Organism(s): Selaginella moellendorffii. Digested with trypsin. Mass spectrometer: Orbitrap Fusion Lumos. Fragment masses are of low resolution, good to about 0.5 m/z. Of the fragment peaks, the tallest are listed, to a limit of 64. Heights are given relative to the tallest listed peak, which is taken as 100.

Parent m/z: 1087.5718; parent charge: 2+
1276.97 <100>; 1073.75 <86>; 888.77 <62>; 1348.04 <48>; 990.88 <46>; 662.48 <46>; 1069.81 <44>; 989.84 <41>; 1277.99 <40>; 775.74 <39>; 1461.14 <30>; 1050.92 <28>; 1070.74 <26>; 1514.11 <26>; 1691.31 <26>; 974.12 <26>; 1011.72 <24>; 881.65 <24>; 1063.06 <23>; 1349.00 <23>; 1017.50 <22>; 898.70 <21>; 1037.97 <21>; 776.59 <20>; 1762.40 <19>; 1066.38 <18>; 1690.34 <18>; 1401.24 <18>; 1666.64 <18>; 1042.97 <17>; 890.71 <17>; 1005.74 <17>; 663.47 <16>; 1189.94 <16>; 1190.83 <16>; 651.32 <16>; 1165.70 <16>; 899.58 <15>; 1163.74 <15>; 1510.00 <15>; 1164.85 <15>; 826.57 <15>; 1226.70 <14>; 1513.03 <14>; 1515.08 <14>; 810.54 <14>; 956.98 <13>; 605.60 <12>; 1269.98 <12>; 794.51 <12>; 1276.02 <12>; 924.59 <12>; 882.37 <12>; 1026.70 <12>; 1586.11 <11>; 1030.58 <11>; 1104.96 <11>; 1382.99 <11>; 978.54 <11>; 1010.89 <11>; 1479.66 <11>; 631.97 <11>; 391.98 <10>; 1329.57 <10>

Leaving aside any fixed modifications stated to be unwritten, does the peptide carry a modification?
Modifications to report: none.

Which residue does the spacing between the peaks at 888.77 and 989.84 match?
For a gap of 101.07, the match is threonine (T), with residue mass 101.05.

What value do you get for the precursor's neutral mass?
The neutral mass is 2173.129 Da, from (m/z − 1.00728) × 2.

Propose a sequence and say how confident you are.
NIWANDLASSLTLLGELESK
Est. probability: 0.99
Alternative assignments: n/a

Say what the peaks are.
y5 (605.60), y6 (662.48), y6 iso1 (663.47), y7 (775.74), y7 iso1 (776.59), b7-NH3 (810.54), b8-NH3 (881.65), y8 (888.77), b8 (898.70), b8 iso1 (899.58), y9 (989.84), y11 (1189.94), y12 (1276.97), y12 iso1 (1277.99), y13 (1348.04), y13 iso1 (1349.00), b13-NH3 (1382.99), y14 (1461.14), b14 (1513.03)

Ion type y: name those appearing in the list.
y5, y6, y7, y8, y9, y11, y12, y13 and y14.

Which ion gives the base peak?
m/z 1276.97 represents y12, namely the last 12 residues (SSLTLLGELESK), charge 1+.

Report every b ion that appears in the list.
b8 and b14.

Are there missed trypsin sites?
No.